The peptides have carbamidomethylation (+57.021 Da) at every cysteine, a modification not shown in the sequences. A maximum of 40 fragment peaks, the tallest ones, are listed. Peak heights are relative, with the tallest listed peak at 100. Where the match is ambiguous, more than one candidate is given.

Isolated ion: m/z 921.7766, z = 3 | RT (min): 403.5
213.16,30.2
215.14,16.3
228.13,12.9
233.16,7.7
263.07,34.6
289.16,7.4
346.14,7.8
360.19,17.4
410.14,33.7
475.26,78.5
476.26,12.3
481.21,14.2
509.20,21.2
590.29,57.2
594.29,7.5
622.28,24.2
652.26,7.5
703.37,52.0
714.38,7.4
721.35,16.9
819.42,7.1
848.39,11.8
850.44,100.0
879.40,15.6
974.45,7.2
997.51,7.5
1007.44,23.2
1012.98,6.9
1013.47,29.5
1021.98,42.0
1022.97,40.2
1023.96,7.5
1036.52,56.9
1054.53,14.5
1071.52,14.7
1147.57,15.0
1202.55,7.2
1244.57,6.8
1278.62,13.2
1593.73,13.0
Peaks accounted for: 289.16 = y2, 475.26 = y4, 590.29 = y5, 703.37 = y6, 850.44 = y7, 1036.52 = y8, 1278.62 = y10, 1021.98 = y17 2+, 1071.52 = y18 2+, 213.16 = b2, 360.19 = b3, 622.28 = b5, 721.35 = b6, 1012.98 = y17-H2O 2+, 1013.47 = y17-NH3 2+, 594.29 = a5, 228.13 = int LN, 263.07 = int M[+15.9949]D, 410.14 = int M[+15.9949]DF, 509.20 = int VM[+15.9949]DF, 652.26 = int PNHTSD
Potential peptides: {"LVM[+15.9949]DFVPNHTSDLNQWFIDSVNR": 0.99}
Formula: C123H183N33O38S
Calculated monoisotopic mass: 2762.3122 Da
Mass error: -1.5 ppm
Matched intensity: 73%
Bond coverage: 11 of 22
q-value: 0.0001
Protein: Glycosyl hydrolase family 13 catalytic domain-containing protein (TRIADDRAFT_52838, B3RKN9)
Position in protein: 179-201
Observed mass: 2762.308 Da
Order not shown by the fragments: L1-V2, D4-F5, P7-L13, N14-Q15, S20-V21, N22-R23

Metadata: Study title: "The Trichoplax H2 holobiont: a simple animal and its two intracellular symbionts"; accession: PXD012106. Taxon: Trichoplax sp. H2. enzyme=trypsin. Mass spectrometer: Q Exactive. Fragmentation method: HCD.